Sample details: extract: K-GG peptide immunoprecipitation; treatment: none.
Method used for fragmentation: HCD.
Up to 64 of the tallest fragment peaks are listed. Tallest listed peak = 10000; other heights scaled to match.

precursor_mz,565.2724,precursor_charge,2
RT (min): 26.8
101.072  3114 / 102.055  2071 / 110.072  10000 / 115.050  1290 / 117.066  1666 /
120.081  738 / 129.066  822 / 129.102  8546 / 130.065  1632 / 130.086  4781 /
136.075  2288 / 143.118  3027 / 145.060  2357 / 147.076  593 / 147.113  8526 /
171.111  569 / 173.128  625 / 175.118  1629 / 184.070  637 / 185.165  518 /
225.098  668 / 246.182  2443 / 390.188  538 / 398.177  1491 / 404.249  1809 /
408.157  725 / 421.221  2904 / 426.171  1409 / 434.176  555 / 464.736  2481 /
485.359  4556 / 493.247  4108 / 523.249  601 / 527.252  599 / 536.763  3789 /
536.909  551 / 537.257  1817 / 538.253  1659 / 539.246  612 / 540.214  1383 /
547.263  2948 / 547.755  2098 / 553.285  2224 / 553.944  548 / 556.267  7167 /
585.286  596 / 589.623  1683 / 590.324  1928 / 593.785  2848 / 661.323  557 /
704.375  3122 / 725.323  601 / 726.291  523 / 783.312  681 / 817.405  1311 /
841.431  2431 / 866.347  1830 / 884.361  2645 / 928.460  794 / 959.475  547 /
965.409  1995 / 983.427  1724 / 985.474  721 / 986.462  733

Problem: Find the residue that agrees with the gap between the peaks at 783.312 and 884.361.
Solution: Spacing 101.049 -> threonine (T), residue mass 101.048.

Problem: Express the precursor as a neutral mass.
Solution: Applying (m/z − 1.00728) × 2 yields 1128.530 Da.

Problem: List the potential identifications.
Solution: GSGSHNWGTVK (prob. 0.99)

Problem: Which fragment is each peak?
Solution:
mz,ion
110.072,imm H
117.066,a2
129.102,y1-H2O
130.086,y1-NH3
145.060,b2
147.113,y1
184.070,b3-H2O
225.098,internal SH
246.182,y2
398.177,a5
404.249,y4
408.157,b5-H2O
421.221,y7^2
426.171,b5
434.176,b9-NH3^2
464.736,y8^2
493.247,y9^2
536.763,y10^2
540.214,b6
556.267,p-H2O^2
590.324,y5
704.375,y6
726.291,b7
783.312,b8
841.431,y7
866.347,b9-H2O
884.361,b9
928.460,y8
965.409,b10-H2O
983.427,b10
985.474,y9

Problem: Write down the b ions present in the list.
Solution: b2, b5, b6, b7, b8, b9 and b10.

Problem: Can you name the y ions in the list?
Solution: y1, y2, y4, y5, y6, y7, y8, y9 and y10.